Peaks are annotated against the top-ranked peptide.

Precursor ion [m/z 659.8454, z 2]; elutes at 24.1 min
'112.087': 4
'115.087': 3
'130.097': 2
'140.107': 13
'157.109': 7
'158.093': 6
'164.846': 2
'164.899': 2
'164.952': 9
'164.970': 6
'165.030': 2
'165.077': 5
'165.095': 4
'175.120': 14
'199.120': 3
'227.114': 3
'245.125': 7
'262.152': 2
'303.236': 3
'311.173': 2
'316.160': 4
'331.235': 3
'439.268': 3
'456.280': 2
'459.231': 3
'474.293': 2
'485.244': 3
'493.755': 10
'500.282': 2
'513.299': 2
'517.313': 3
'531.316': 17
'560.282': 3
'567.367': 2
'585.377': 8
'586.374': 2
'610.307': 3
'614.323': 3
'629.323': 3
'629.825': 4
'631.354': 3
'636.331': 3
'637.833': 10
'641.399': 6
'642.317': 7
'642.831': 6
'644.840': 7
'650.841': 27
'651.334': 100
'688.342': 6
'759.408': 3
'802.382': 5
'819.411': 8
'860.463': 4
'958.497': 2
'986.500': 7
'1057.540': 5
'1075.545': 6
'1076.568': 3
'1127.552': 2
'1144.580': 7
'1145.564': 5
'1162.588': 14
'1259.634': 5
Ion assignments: 175.12 y1+ +R; 262.15 y2+ +S; 517.31 y4+ +K(+56.03)A; 631.35 y5+ +N; 759.41 y6+ +Q; 860.46 y7+ +T; 1075.55 y9+ +SQ; 1162.59 y10+ +S; 459.23 b4+; 560.28 b5+ +T; 688.34 b6+ +Q; 802.38 b7+ +N; 986.50 b8+ +K(+56.03); 493.76 b8++; 1057.54 b9+ +A; 1144.58 b10+ +S; 157.11 y1-H2O+; 158.09 y1-NH3+; 245.13 y2-NH3+; 316.16 y3-NH3+; 500.28 y4-NH3+; 614.32 y5-NH3+; 1145.56 y10-NH3+; 227.11 b2-NH3+; 485.24 b8-NH3++; 1127.55 b10-NH3+; 650.84 parent-H2O++; 651.33 parent-NH3++; 112.09 imm. R-NH3
Assignment: RSSQTQNK(+56.03)ASR - strong, 90%
Calculated mass: 1317.6749 Da | Mass error: +1.0 ppm | Matched intensity: 62% | Order taken from the database: S3-Q4

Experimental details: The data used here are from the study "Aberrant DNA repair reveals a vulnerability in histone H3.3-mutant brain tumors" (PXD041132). The sample comes from Homo sapiens. Conditions of this sample: strain: U2OS; material: cells (histone gel bands from total extract). The proteins underwent trypsin digestion. Precursors were fragmented using HCD; instrument: Q Exactive HF.